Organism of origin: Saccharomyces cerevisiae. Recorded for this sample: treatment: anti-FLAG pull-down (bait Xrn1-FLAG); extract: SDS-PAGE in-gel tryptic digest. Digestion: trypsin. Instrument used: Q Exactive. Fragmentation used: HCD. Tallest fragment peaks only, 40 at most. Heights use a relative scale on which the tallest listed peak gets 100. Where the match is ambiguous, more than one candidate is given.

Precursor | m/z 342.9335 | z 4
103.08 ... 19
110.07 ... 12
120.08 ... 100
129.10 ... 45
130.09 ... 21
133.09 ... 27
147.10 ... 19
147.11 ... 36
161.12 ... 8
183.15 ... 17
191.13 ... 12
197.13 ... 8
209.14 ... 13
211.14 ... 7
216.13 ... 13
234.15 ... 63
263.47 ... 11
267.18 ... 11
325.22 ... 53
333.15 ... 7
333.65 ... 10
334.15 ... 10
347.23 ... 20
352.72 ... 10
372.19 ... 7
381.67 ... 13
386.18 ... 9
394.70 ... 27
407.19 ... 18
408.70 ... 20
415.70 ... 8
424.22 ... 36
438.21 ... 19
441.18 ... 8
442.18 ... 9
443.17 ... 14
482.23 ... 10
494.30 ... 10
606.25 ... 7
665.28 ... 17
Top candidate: NM(+31.99)HLHPLFLSK - 80%; alternatively another sequence or form - 20%
Peak labels: y1 (147.11); y2 (234.15); y3 (347.23); y4 (494.30); y6²⁺ (352.72); b5 (665.28); b5²⁺ (333.15); b6²⁺ (381.67); b7²⁺ (438.21); y1-H2O (129.10); y1-NH3 (130.09); y2-H2O (216.13); internal-PL-CO (183.15); internal-PL (211.14); immonium H (110.07); immonium F (120.08)